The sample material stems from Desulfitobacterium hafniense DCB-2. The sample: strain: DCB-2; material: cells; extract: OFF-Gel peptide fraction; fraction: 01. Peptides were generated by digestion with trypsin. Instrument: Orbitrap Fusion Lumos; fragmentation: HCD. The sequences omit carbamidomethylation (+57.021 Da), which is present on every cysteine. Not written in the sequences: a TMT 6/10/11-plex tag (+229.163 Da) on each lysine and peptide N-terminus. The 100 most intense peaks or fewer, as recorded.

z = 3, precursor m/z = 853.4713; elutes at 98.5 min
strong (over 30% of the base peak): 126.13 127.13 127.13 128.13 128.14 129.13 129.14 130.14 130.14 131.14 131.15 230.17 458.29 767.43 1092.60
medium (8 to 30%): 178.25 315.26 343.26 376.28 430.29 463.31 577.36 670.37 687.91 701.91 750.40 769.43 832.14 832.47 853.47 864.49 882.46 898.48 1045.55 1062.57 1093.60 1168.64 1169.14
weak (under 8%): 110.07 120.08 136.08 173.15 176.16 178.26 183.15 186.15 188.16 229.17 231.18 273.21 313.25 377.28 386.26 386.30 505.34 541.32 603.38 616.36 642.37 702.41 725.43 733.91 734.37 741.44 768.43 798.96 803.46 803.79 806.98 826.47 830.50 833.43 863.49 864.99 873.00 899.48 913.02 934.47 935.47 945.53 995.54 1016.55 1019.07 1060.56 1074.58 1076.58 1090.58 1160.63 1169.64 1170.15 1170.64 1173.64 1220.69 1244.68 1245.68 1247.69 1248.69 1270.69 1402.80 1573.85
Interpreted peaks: 376.28 [y1], 463.31 [y2], 577.36 [y3], 767.43 [y4], 882.46 [y5], 995.54 [y6], 1092.60 [y7], 725.43 [y8++], 798.96 [y9++], 863.49 [y10++], 913.02 [y11++], 343.26 [b1], 458.29 [b2], 734.37 [b4], 833.43 [b5], 733.91 [b8++], 750.40 [y4-NH3], 1074.58 [y7-H2O], 541.32 [b3-CH4SO], 670.37 [b4-CH4SO], 769.43 [b5-CH4SO], 898.48 [b6-CH4SO], 1045.55 [b7-CH4SO], 315.26 [a1], 430.29 [a2], 832.14 [p-CH4SO+++], 853.47 [p+++], 120.08 [immonium F], 230.17 [tag ion], 126.13 [tag reporter], 127.13 [tag reporter], 127.13 [tag reporter], 128.13 [tag reporter], 128.14 [tag reporter], 129.13 [tag reporter], 129.14 [tag reporter], 130.14 [tag reporter], 130.14 [tag reporter], 131.14 [tag reporter], 131.15 [tag reporter], 231.18 [tag ion isotope], 377.28 [y1 isotope], 768.43 [y4 isotope], 832.47 [p-CH4SO+++ isotope], 899.48 [b6-CH4SO isotope], 1093.60 [y7 isotope]
Assignment: LDM(ox)EVEFKPIDW(kyn)NSK, 90%
Mods: oxidation on M3 and oxidation to kynurenine on W12
Elemental formula: C107[13C]12H187N22[15N]3O34S
Precursor mass error: +8.4 ppm
Protein: Extracellular solute-binding protein family 3 (Dhaf_4550, B8FWQ3)
Position in protein: 84-98
Species: Desulfitobacterium hafniense
Measured neutral mass: 2557.392 Da
Residues whose order the peaks leave open: M3-E4